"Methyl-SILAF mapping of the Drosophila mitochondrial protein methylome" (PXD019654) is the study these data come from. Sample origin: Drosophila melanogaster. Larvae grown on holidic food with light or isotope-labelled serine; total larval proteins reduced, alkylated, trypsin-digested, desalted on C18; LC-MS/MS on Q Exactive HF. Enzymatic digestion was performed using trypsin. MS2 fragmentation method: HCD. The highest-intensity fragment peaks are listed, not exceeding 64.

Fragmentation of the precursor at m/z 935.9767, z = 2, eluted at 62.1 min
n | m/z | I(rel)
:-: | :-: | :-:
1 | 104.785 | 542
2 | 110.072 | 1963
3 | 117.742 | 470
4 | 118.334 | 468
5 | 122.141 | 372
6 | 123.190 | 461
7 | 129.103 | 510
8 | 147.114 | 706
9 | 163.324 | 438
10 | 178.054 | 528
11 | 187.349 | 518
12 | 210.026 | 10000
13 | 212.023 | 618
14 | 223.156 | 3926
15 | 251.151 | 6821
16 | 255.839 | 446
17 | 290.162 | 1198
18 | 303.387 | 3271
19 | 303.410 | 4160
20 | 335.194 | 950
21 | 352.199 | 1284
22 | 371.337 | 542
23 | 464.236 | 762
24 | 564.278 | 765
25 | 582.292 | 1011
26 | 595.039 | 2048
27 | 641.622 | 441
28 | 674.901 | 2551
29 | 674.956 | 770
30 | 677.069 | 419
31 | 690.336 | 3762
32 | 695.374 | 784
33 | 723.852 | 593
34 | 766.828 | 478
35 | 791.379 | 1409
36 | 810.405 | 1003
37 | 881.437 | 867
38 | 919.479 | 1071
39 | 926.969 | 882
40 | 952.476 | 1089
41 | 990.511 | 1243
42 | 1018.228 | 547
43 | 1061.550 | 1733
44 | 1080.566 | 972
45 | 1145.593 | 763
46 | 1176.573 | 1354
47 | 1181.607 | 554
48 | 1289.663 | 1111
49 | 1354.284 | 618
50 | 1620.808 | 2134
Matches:
* HLTTEIDAAKTPEESTK	almost certain, 99%
Mods: none | Elemental formula: C79H131N21O31 | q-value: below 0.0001 | Protein: Leucine-rich PPR motif-containing protein, mitochondrial (bsf, Q9VJ86) | Protein positions: 1193-1209 | Species: Drosophila melanogaster | Measured neutral mass: 1869.939 Da | Residues whose order the peaks leave open: H1-L2, T4-E5, P12-E13, S15-T16
Peak identities:
| m/z | ion |
|---|---|
| 110.072 | immonium H |
| 129.103 | y1-H2O+ |
| 147.114 | y1+ |
| 223.156 | a2+ |
| 251.151 | b2+ |
| 335.194 | y3+ |
| 352.199 | b3+ |
| 464.236 | y4+ |
| 564.278 | b5-H2O+ |
| 582.292 | b5+ |
| 690.336 | y6+ |
| 695.374 | b6+ |
| 791.379 | y7+ |
| 810.405 | b7+ |
| 881.437 | b8+ |
| 919.479 | y8+ |
| 926.969 | precursor-H2O++ |
| 952.476 | b9+ |
| 990.511 | y9+ |
| 1061.550 | y10+ |
| 1080.566 | b10+ |
| 1176.573 | y11+ |
| 1181.607 | b11+ |
| 1289.663 | y12+ |
| 1620.808 | y15+ |